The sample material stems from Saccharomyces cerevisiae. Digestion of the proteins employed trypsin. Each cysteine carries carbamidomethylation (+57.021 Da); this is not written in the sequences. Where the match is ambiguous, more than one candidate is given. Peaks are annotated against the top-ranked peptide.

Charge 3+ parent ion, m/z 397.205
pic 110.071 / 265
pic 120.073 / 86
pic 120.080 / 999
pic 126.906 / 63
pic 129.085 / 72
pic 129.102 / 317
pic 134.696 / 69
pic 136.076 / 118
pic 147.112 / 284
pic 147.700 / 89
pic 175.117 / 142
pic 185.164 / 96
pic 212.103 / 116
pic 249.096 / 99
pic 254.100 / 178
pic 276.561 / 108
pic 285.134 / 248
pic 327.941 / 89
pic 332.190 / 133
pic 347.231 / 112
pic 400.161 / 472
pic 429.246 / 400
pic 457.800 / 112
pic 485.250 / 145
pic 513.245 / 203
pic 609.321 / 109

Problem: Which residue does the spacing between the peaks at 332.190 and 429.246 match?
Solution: The residue mass of proline (P) is 97.053, which matches the gap of 97.056.

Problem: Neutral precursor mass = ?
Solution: 1188.593 Da, obtained as 3 × (m/z − 1.00728).

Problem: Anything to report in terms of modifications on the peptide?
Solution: No, there is none to report.

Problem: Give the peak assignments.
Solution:
y1 147.112
y3 332.190
y4 429.246
b2 285.134
b3 400.161
b4 513.245
y1-H2O 129.102
a4 485.250
int(PN) 212.103
Imm-H 110.071
Imm-F 120.080

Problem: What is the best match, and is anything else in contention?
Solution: FHDLFTPNAK
Certainty: 0.99

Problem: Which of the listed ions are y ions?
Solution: y1, y3 and y4.

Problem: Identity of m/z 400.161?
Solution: The peak at m/z 400.161 is the ion b3, which here means the first 3 residues (FHD), charge 1+.

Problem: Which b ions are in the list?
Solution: b2, b3 and b4.